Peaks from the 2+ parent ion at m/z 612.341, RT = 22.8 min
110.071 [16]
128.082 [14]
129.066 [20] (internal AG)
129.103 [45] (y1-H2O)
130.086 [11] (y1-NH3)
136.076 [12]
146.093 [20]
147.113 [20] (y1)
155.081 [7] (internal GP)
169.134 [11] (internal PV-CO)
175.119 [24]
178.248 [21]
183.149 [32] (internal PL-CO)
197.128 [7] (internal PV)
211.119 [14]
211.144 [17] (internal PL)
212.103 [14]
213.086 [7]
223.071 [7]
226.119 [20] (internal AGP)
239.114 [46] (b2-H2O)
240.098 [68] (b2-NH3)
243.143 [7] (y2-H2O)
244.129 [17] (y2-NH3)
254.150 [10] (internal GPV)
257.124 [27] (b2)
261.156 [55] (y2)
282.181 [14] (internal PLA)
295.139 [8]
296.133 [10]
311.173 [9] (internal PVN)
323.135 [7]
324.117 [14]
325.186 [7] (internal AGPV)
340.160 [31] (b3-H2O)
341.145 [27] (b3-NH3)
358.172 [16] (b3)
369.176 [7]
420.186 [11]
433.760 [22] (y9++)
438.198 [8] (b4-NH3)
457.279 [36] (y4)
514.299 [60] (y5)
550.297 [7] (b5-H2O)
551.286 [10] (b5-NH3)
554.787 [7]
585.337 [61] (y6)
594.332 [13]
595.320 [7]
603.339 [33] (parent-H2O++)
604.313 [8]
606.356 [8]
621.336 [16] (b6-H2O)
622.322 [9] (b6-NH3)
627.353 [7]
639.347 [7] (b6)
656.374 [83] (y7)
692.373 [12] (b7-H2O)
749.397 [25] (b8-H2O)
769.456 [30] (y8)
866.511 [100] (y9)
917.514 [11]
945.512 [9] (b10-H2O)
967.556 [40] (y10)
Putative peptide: QQTPLAAGPVNK (0.99)
Theoretical neutral mass: 1222.6670 Da; Intensity explained: 80%; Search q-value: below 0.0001; From protein: Extracellular solute-binding protein, family 1 (Moth_0067, Q2RMD3); Protein positions: 34-45

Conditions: The biological source of the sample is Moorella thermoacetica ATCC 39073. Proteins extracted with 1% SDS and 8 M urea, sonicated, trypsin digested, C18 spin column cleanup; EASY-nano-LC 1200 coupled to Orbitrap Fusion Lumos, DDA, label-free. Conditions of this sample: strain: ATCC 39073. Proteins were cut into peptides with trypsin. Instrument and fragmentation method: Orbitrap Fusion Lumos, HCD.